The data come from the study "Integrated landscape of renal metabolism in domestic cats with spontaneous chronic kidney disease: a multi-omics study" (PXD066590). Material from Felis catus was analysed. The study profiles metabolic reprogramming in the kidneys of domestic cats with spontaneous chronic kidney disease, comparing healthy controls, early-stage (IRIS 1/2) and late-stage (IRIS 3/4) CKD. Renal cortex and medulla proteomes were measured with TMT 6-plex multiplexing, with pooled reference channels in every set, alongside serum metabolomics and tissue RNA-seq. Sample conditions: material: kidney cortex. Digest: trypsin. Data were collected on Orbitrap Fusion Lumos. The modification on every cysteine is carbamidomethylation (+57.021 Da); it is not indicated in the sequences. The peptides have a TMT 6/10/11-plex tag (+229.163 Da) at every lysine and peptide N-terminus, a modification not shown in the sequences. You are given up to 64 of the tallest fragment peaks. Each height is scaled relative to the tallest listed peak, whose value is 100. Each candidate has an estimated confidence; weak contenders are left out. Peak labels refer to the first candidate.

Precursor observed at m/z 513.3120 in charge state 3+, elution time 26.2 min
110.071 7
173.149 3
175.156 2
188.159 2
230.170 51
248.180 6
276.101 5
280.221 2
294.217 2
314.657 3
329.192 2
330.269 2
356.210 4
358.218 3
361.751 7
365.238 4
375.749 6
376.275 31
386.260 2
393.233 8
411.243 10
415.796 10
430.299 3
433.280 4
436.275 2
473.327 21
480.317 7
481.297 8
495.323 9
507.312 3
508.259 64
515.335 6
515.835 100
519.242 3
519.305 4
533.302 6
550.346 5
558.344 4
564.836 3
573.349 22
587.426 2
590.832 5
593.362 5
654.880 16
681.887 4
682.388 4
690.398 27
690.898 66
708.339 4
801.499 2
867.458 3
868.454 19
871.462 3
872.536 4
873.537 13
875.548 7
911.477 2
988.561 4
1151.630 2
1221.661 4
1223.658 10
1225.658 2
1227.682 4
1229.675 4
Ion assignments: 376.275 -> y1 +K, 473.327 -> y2 +P, 415.796 -> y3++ +K, 480.317 -> y4++ +E, 515.835 -> y5++ +A, 573.349 -> y6++ +N(deam), 393.233 -> b1 +Y, 508.259 -> b2 +N(deam), 708.339 -> b4 +AE, 533.302 -> b5++ +K, 564.836 -> y6-NH3++, 365.238 -> a1, 507.312 -> prec-H2O+++, 558.344 -> int(AEK), 230.170 -> tag ion
Putative peptide: YN(deam)AEKPK 0.99
Modified residues: deamidation on N2
Molecular formula: C62[13C]12H119N12[15N]3O19
Mass error: +1.4 ppm
Matched intensity: 51%
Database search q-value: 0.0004
Organism: Felis catus
Measured neutral mass: 1536.914 Da